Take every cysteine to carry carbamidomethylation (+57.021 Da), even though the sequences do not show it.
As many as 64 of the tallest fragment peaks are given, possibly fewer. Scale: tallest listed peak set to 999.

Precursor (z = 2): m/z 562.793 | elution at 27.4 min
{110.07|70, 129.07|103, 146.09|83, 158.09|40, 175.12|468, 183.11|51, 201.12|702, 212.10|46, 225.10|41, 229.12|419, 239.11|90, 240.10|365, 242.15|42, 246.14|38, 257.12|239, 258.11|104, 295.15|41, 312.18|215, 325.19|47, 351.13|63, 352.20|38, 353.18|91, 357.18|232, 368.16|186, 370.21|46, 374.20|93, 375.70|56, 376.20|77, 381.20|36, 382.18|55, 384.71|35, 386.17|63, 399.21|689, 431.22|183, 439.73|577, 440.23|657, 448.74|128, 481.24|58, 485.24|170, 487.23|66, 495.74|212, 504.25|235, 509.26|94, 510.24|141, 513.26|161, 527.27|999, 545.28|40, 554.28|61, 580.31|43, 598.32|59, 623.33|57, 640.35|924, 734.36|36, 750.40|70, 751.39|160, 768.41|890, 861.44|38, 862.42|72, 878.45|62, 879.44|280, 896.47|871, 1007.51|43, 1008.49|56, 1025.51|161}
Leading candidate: VEQQIQSHR
Est. probability: 99%
Could also be: none
Modified residues: none; Monoisotopic mass: 1123.5734 Da; Explained intensity: 88%; Bonds covered: 8 of 8; Protein match: Kinesin-1 heavy chain (KIF5B, P33176); Protein's organism: Homo sapiens; Observed mass: 1123.571 Da; Stretches of unproven order: none
Ions assigned: y4 = 527.27; y5 = 640.35; y6 = 768.41; y7 = 896.47; a2 = 201.12; y3 = 399.21; y7-NH3^2 = 440.23; y7-H2O^2 = 439.73; y1 = 175.12; b2 = 229.12; internal EQ-H2O = 240.10; y7-NH3 = 879.44; internal QQ = 257.12; y8-H2O^2 = 504.25; b3 = 357.18; y2 = 312.18; internal EQQ-H2O = 368.16; b4 = 485.24; y8 = 1025.51; y8^2 = 513.26; y6-NH3 = 751.39; y4-NH3 = 510.24; y7^2 = 448.74; internal EQ = 258.11; y4-H2O = 509.26; y6-NH3^2 = 376.20; imm. H = 110.07; y6-H2O = 750.40; internal EQQ = 386.17; y7-H2O = 878.45; precursor-NH3^2 = 554.28; b5 = 598.32; y5-NH3 = 623.33; y6-H2O^2 = 375.70; y8-NH3 = 1008.49; y3-NH3 = 382.18; internal QQI = 370.21; b5-H2O = 580.31; y8-H2O = 1007.51; internal QI = 242.15; internal SH = 225.10; y2-NH3 = 295.15; y1-NH3 = 158.09; y3-H2O = 381.20; y6^2 = 384.71

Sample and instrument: The sample was sourced from Homo sapiens. Fragmentation: HCD.